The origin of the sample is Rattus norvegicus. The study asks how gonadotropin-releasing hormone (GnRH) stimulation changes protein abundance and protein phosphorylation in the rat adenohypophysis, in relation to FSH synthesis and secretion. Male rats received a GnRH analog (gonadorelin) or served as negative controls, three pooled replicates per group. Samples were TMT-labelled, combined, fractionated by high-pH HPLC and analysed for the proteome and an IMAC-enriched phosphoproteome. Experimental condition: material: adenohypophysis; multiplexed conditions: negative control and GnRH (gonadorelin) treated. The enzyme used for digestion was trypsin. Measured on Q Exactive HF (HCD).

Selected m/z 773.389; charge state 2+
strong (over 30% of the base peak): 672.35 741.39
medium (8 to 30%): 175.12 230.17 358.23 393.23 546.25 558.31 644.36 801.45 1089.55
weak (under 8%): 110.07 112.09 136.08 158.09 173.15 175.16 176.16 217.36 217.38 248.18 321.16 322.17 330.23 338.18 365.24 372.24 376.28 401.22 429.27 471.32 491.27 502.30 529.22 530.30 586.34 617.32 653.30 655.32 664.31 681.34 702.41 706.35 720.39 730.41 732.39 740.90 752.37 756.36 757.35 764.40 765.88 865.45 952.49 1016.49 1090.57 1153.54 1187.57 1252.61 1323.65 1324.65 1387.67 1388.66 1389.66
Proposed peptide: (tmt)-YHSLAPM(ox)YYR
Assignment confidence: secure
Modifications: a TMT 6/10/11-plex tag on the N-terminus and oxidation on M7 | Elemental formula: C69[13C]4H105N16[15N]O18S | Explained intensity: 49% | Cleavages seen: 7 of 9 | Measured neutral mass: 1544.763 Da
Identified fragments: 110.07 is imm H, 112.09 is imm R-NH3, 136.08 is imm Y, 158.09 is y1-NH3, 175.12 is y1, 230.17 is intact tag, 321.16 is y2-NH3, 338.18 is y2, 365.24 is a1, 393.23 is b1, 401.22 is b5++, 502.30 is a2, 530.30 is b2, 617.32 is b3, 681.34 is y5-CH4SO, 730.41 is b4, 741.39 is parent-CH4SO++, 752.37 is y6-CH4SO, 801.45 is b5, 865.45 is y7-CH4SO, 952.49 is y8-CH4SO, 1016.49 is y8, 1089.55 is y9-CH4SO, 1153.54 is y9